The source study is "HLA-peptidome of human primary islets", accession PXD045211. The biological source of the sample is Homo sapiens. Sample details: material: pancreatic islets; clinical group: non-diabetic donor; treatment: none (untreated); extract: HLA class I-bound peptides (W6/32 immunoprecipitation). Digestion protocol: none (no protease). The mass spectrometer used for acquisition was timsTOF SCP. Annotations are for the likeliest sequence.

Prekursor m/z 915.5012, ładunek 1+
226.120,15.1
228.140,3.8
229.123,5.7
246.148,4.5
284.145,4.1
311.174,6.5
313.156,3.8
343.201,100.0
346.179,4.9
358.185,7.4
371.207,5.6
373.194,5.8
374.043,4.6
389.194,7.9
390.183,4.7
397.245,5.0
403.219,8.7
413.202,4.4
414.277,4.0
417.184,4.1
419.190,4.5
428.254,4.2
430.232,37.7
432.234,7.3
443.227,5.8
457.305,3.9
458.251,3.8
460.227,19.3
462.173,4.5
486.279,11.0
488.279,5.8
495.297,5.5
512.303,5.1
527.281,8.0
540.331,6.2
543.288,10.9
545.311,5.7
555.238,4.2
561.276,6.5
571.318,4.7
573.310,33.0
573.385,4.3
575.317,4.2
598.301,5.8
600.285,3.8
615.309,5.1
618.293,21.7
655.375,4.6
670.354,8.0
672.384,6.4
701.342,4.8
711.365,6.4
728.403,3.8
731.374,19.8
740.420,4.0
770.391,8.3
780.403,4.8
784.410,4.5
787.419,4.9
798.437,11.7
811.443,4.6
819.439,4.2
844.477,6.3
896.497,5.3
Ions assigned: 246.148 y2 +QV, 343.201 y3 +P, 430.232 y4 +S, 561.276 y5 +M, 618.293 y6 +G, 731.374 y7 +I, 844.477 y8 +L, 486.279 b5, 573.310 b6 +S, 670.354 b7 +P, 798.437 b8 +Q, 228.140 y2-H2O, 413.202 y4-NH3, 600.285 y6-H2O, 780.403 b8-H2O, 545.311 a6, 226.120 internal-PQ, 313.156 internal-SPQ, 389.194 internal-IGMS
Proposed sequence: ALIGMSPQV
Assignment confidence: medium, 75%
Competing matches: PQFISPQV - very low, 20%
More than one peptide fits the precursor and some of the fragments.